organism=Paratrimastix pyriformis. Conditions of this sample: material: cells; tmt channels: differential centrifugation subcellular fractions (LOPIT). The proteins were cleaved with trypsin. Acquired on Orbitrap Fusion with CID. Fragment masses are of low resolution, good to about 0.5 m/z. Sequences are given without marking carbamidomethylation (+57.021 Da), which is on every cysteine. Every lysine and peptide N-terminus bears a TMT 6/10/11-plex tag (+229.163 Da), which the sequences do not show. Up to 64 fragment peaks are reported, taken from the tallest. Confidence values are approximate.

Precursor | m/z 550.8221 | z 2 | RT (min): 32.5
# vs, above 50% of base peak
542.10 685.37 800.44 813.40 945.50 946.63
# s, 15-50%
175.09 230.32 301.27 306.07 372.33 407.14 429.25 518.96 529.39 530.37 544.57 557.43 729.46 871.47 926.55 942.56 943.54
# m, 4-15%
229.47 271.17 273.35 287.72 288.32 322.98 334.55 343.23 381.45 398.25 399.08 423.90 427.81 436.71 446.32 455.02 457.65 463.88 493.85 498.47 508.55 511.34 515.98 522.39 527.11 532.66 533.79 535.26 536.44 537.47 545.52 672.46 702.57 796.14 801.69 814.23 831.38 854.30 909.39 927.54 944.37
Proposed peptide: AAGQQQIR
Confidence in the match: secure
Elemental formula: C43[13C]4H82N15[15N]O14 | Precursor mass error: -0.4 ppm | Bond coverage: 7 of 7 | Organism: Paratrimastix pyriformis | Observed mass: 1099.630 Da | Residues whose order the peaks leave open: none
Assigned peaks: parent-H2O 2+ = 542.10 | b6 = 813.40 | y7 = 800.44 | b5 = 685.37 | b1 = 301.27 | y6 = 729.46 | b7 = 926.55 | b2 = 372.33 | b4 = 557.43 | b3 = 429.25 | a4 = 529.39 | y1 = 175.09 | b6 isotope = 814.23 | y2-NH3 = 271.17 | y5 = 672.46 | y2 = 288.32 | y3-H2O = 398.25 | b7 isotope = 927.54